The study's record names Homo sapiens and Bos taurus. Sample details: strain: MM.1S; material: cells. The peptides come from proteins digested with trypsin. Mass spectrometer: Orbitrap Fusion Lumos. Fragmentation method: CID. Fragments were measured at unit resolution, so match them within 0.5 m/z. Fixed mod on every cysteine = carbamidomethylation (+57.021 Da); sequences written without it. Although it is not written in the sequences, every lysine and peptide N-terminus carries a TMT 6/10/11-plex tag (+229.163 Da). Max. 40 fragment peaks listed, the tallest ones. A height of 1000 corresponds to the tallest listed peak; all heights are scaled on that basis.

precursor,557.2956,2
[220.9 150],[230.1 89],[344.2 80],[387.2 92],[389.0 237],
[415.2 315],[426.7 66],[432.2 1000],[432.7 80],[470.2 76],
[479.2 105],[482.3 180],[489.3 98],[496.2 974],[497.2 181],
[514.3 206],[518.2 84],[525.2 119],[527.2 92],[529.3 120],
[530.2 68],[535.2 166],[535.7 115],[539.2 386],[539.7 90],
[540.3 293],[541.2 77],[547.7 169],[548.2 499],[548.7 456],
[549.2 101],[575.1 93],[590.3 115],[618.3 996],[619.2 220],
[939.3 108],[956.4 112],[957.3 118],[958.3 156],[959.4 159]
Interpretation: GTTEPHSR
Estimated probability: 95%
Elemental formula: C43[13C]4H77N14[15N]O16; Error: -1.0 ppm; Backbone bonds with an ion: 4 of 7; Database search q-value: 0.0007
Annotation: [(426.7, "b6 2+"), (470.2, "b7 2+"), (479.2, "y4-NH3"), (489.3, "b3"), (496.2, "y4"), (497.2, "y4 iso1"), (548.2, "precursor-H2O 2+"), (618.3, "b4"), (619.2, "b4 iso1"), (939.3, "b7")]